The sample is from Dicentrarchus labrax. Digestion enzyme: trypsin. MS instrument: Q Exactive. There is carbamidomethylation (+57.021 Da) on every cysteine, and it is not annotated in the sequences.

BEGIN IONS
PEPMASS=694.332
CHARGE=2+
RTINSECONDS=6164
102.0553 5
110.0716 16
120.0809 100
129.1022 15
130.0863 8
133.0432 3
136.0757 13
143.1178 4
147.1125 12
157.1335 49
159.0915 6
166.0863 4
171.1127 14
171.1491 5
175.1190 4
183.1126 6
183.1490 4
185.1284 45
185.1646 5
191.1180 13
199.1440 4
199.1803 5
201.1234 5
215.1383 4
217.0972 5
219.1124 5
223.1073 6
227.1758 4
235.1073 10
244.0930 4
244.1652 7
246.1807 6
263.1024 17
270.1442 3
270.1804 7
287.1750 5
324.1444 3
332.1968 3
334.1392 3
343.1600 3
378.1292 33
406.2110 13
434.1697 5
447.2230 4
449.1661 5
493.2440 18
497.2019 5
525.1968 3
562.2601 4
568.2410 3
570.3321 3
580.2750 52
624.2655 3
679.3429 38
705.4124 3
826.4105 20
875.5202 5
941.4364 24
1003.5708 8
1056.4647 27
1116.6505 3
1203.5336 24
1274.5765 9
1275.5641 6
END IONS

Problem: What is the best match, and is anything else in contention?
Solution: IAFDDFVSSCVK, 99%

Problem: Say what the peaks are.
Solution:
m/z 120.0809: F immonium
m/z 580.2750: y5
m/z 157.1335: a2
m/z 185.1284: b2
m/z 679.3429: y6
m/z 378.1292: int FDD
m/z 1056.4647: y9
m/z 1203.5336: y10
m/z 941.4364: y8
m/z 826.4105: y7
m/z 493.2440: y4
m/z 263.1024: int FD
m/z 129.1022: y1-H2O
m/z 191.1180: int AF-CO
m/z 406.2110: y3
m/z 147.1125: y1
m/z 235.1073: int FD-CO
m/z 1274.5765: y11
m/z 130.0863: y1-NH3
m/z 246.1807: y2
m/z 434.1697: int VSSC
m/z 449.1661: int AFDD
m/z 219.1124: int AF
m/z 447.2230: b4
m/z 332.1968: b3
m/z 133.0432: C(cam) immonium
m/z 334.1392: int AFD
m/z 525.1968: int FDDF

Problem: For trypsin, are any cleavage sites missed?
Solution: None.